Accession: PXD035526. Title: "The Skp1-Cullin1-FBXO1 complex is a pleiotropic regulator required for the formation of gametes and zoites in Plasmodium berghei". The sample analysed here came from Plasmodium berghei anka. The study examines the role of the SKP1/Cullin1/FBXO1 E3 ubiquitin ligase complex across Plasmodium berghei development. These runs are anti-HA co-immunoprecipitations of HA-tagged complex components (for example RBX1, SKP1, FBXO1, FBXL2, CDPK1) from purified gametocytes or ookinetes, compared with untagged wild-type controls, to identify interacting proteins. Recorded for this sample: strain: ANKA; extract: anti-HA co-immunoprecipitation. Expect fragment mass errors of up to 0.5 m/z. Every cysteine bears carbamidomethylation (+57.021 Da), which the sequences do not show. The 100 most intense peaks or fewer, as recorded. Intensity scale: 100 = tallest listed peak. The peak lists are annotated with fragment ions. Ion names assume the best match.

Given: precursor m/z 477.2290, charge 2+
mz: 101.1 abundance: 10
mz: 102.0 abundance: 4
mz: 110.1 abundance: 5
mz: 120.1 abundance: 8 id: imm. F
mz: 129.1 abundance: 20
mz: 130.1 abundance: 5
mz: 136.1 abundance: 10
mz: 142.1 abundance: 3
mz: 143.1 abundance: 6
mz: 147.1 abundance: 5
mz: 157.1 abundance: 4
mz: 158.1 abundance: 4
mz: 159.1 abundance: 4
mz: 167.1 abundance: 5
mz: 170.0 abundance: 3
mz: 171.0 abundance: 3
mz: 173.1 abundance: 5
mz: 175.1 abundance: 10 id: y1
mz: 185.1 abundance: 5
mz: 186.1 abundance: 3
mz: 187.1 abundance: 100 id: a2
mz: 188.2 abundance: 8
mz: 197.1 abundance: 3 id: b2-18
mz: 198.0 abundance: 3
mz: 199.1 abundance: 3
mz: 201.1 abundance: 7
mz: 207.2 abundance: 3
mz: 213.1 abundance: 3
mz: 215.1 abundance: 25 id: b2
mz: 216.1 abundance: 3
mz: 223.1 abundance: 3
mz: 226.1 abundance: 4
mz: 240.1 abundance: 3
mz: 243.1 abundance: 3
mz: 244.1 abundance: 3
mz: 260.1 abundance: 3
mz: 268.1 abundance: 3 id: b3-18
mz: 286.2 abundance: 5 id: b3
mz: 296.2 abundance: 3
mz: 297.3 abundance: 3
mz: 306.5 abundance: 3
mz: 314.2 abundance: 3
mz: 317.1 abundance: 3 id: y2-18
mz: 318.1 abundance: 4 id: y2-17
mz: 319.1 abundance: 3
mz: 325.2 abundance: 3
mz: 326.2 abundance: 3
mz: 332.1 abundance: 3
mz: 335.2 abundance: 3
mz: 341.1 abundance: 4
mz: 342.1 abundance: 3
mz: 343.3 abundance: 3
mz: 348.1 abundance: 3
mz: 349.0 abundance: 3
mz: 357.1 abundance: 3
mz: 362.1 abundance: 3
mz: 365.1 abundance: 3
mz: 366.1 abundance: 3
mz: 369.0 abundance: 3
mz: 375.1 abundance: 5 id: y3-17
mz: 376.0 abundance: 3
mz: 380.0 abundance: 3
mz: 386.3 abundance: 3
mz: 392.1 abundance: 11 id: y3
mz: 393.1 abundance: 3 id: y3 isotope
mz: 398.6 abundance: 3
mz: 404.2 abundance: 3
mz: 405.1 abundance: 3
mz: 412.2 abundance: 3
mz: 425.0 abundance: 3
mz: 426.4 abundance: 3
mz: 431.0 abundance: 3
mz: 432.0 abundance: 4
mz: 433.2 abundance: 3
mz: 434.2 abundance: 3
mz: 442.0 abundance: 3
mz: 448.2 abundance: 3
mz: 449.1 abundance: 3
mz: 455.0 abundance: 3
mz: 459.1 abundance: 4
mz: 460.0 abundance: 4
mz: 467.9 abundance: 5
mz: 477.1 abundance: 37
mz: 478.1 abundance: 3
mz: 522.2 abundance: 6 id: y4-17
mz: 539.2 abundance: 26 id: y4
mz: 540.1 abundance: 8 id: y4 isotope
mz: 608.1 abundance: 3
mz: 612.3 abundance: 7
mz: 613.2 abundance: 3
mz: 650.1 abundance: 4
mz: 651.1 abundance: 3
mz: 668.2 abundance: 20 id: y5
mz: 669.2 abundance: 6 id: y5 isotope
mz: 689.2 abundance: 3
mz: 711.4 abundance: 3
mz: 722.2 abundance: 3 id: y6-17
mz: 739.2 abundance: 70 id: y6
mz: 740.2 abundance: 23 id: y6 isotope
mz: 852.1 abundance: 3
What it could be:
1. TLAEFGCR	0.99
Modified residues: only the fixed ones
Molecular formula: C40H64N12O13S
Explained intensity: 50%